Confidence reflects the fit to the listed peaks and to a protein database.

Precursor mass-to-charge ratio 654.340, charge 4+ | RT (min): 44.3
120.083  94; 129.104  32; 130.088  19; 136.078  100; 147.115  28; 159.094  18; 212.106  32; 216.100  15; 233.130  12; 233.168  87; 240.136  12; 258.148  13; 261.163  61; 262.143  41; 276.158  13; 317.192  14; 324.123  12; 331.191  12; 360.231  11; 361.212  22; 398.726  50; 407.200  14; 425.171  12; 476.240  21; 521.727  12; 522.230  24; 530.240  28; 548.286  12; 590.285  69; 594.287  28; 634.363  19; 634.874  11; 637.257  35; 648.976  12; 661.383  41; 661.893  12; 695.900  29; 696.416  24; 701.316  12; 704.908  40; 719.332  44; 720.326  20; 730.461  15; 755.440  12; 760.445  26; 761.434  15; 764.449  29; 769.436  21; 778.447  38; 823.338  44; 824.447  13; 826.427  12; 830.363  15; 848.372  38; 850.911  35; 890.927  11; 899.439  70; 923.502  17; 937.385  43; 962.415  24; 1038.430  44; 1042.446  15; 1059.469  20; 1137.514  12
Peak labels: 120.08 is Imm-F; 233.17 is a_2; 590.29 is y_5; 261.16 is b_2; 719.33 is y_6; 262.14 is y_2; 704.91 is b_12^2; 848.37 is y_7; 778.45 is b_13^2; 129.10 is y_1-18; 212.11 is int. PN; 695.90 is b_12-18^2; 147.12 is y_1; 530.24 is y_9^2; 962.42 is y_8; 361.21 is y_3; 476.24 is y_4; 769.44 is b_13-18^2; 1059.47 is y_9; 130.09 is y_1-17; 216.10 is int. QS; 1042.45 is y_9-17; 830.36 is y_7-18; 730.46 is b_6; 258.15 is int. EK; 521.73 is y_9-17^2; 240.14 is int. EK-18; 701.32 is y_6-18; 360.23 is b_3
Top candidate: FLVEKILVNHQSFPNEENDVDK
Conf.: 99%
Runners-up: none
Modified residues: none | Elemental formula: C117H180N30O38 | Bonds covered: 13 of 21 | From protein: Ras-related protein Rab-32 (RAB32, Q13637) | Organism: Homo sapiens | Precursor neutral mass: 2613.331 Da

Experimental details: Organism: Homo sapiens. Enzyme: trypsin. The method of fragmentation was HCD.